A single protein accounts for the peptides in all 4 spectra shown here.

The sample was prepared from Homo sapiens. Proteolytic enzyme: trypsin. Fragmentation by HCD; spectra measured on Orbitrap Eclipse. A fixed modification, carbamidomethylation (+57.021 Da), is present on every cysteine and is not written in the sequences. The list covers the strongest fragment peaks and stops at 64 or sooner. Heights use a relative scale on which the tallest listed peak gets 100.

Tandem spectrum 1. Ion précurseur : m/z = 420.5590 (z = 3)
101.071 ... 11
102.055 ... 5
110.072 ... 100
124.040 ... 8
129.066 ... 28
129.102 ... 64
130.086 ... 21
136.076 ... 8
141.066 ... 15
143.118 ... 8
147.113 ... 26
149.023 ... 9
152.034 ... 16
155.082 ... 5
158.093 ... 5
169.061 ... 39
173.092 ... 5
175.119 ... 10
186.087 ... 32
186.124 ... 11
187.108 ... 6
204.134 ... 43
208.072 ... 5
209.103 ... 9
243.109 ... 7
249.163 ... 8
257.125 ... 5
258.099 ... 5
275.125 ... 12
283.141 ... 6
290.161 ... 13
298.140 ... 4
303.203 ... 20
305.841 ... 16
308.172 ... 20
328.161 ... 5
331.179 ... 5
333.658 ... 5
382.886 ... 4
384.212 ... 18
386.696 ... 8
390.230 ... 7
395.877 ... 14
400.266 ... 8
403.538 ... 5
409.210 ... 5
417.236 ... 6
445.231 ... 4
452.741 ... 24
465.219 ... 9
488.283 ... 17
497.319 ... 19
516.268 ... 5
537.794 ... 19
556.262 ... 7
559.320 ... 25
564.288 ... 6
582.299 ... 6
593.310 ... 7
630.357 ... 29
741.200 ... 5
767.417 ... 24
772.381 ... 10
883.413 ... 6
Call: GQGIHHAAGQVGK
ID confidence: confident, 99%
Assigned peaks:
* 101.071 = imm. Q
* 110.072 = imm. H
* 129.066 = internal AG
* 129.102 = y1-H2O
* 130.086 = y1-NH3
* 147.113 = y1
* 158.093 = a2
* 169.061 = b2-NH3
* 186.087 = b2
* 186.124 = y2-H2O
* 187.108 = y2-NH3
* 204.134 = y2
* 209.103 = internal HA
* 243.109 = b3
* 257.125 = internal AGQ
* 275.125 = internal HH
* 303.203 = y3
* 308.172 = internal GIH
* 328.161 = internal AAGQ
* 384.212 = y8++
* 386.696 = b8++
* 445.231 = internal GIHH
* 452.741 = y9++
* 488.283 = y5
* 537.794 = y11++
* 559.320 = y6
* 593.310 = y12-NH3++
* 630.357 = y7
* 767.417 = y8
* 772.381 = b8

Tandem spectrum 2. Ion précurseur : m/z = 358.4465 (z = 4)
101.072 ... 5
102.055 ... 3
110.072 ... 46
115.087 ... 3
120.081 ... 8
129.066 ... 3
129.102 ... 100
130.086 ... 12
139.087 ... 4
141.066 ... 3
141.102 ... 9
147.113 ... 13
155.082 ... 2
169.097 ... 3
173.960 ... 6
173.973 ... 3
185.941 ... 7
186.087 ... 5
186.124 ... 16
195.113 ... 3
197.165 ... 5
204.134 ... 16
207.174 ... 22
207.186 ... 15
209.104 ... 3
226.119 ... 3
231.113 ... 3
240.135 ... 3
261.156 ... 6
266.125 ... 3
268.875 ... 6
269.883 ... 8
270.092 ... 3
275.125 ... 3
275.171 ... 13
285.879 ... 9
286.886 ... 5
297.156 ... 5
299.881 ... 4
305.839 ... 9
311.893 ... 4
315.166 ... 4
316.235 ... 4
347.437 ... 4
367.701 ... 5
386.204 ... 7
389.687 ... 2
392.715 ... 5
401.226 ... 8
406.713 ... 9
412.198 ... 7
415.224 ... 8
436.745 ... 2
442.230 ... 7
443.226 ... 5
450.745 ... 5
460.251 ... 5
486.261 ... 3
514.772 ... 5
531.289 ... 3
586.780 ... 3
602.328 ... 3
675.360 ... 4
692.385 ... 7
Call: KLGQGAHHAAGQAGK
ID confidence: confident, 99%
Assigned peaks:
* 101.072 = imm. Q
* 110.072 = imm. H
* 129.102 = y1-H2O
* 130.086 = y1-NH3
* 141.102 = b3-H2O++
* 147.113 = y1
* 186.124 = y2-H2O
* 204.134 = y2
* 266.125 = internal GAH
* 275.171 = y3
* 386.204 = b12+++
* 406.713 = b8-NH3++
* 415.224 = b8++
* 442.230 = b9-NH3++
* 443.226 = y5-NH3
* 450.745 = b9++
* 460.251 = y5
* 486.261 = b10++
* 514.772 = b11++
* 531.289 = y6
* 586.780 = y13-NH3++
* 602.328 = y7
* 675.360 = b7-NH3
* 692.385 = b7

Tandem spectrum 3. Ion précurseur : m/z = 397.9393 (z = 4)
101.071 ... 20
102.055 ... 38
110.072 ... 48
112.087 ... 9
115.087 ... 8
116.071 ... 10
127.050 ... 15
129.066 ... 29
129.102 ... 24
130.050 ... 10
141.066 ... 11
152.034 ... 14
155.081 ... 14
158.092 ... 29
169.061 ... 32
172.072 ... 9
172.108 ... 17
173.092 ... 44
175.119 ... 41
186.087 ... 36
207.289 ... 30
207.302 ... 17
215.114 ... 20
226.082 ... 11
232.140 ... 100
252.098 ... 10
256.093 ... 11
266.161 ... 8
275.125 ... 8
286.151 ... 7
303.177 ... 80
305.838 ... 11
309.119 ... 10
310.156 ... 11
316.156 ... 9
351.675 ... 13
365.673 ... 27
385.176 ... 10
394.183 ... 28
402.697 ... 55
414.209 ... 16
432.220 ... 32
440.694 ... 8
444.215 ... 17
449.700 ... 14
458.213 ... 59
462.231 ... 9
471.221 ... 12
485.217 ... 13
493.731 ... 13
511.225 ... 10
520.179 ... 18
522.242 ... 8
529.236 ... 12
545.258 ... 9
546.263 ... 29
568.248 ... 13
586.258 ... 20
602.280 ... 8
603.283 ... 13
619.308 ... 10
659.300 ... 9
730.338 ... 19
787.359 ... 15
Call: GQGAHHAAGQAGNEAGR
ID confidence: confident, 99%
Assigned peaks:
* 101.071 = imm. Q
* 102.055 = imm. E
* 110.072 = imm. H
* 112.087 = imm. R-NH3
* 129.066 = internal GA
* 158.092 = a2
* 169.061 = b2-NH3
* 172.072 = internal GN
* 175.119 = y1
* 186.087 = b2
* 215.114 = a3
* 226.082 = b3-NH3
* 232.140 = y2
* 275.125 = internal HH
* 286.151 = y3-NH3
* 303.177 = y3
* 365.673 = b8++
* 385.176 = b9-H2O++
* 394.183 = b9++
* 414.209 = y4-H2O
* 432.220 = y4
* 449.700 = b10-NH3++
* 458.213 = b10++
* 485.217 = b11-NH3++
* 493.731 = b11++
* 522.242 = b12++
* 529.236 = y5-NH3
* 546.263 = y5
* 586.258 = y6-NH3
* 603.283 = y6
* 659.300 = b7
* 730.338 = b8
* 787.359 = b9

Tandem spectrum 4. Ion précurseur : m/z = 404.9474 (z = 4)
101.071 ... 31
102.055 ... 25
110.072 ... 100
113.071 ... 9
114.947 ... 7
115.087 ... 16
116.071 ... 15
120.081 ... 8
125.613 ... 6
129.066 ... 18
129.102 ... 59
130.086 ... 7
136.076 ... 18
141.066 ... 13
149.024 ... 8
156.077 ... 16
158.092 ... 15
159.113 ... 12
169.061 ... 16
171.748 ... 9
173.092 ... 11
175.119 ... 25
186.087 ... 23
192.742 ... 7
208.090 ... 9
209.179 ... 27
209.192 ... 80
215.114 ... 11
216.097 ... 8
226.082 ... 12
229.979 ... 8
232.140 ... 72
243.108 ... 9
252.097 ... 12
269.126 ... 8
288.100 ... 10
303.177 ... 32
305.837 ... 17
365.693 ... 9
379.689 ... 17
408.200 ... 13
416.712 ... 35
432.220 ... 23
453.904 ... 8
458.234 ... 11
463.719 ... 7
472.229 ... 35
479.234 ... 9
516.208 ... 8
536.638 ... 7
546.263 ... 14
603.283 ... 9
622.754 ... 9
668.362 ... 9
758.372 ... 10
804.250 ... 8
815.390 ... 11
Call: GQGVHHAAGQAGNEAGR
ID confidence: confident, 99%
Assigned peaks:
* 101.071 = imm. Q
* 102.055 = imm. E
* 110.072 = imm. H
* 129.066 = internal AG
* 158.092 = a2
* 169.061 = b2-NH3
* 175.119 = y1
* 186.087 = b2
* 215.114 = a3
* 226.082 = b3-NH3
* 232.140 = y2
* 243.108 = b3
* 303.177 = y3
* 379.689 = b8++
* 408.200 = b9++
* 432.220 = y4
* 463.719 = b10-NH3++
* 472.229 = b10++
* 479.234 = b5
* 546.263 = y5
* 603.283 = y6
* 758.372 = b8
* 815.390 = b9

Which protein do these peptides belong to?
Suprabasin (SBSN, Q6UWP8).

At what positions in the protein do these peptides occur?
GQGVHHAAGQAGNEAGR (171-187), GQGIHHAAGQVGK (225-237), GQGAHHAAGQAGNEAGR (243-259), KLGQGAHHAAGQAGK (511-525).

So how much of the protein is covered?
They cover 62 of 590 residues (11%).